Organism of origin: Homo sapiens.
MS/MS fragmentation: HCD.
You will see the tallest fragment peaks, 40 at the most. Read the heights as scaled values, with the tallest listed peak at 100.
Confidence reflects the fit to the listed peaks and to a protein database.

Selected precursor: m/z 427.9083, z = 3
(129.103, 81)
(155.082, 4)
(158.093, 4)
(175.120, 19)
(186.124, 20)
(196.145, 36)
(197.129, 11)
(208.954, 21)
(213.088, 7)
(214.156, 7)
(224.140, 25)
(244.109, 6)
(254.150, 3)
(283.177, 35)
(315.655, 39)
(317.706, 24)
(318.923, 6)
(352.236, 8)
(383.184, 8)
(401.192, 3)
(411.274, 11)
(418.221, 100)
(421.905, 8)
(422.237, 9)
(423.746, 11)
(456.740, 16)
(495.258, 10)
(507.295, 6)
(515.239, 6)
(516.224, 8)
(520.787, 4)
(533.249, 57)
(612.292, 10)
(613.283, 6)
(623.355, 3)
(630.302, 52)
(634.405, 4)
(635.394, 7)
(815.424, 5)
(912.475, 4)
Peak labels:
ion	m/z
y1	175.120
y3	418.221
y4	533.249
y5	630.302
y5 2+	315.655
y7	815.424
y8	912.475
y8 2+	456.740
y9 2+	520.787
y1-NH3	158.093
y3-NH3	401.192
y4-H2O	515.239
y4-NH3	516.224
b2-H2O	224.140
b3-H2O	352.236
b5-NH3	507.295
b5-NH3 2+	254.150
b6-H2O	634.405
b6-NH3	635.394
b6-H2O 2+	317.706
b8-H2O 2+	423.746
a2	214.156
prec-H2O 3+	421.905
prec-NH3 3+	422.237
internal-PG	155.082
internal-GK	186.124
internal-PN[Deamidated]	213.088
internal-GW	244.109
internal-KPG	283.177
internal-KPGK	411.274
internal-PGKPN[Deamidated]	495.258
Best hit: QLKPGKPN[Deamidated]GWR
Certainty: near certain
Also possible: none
PTMs: deamidation on N8; Elemental formula: C58H92N18O15; Monoisotopic mass: 1280.6990 Da; Mass error: +3.2 ppm; Bond coverage: 7 of 10; From protein: ADP-ribosylhydrolase ARH1 (ADPRH, P54922); Location: 109-119; Neutral mass: 1280.703 Da; Order not shown by the fragments: Q1-L2, G5-K6, G9-W10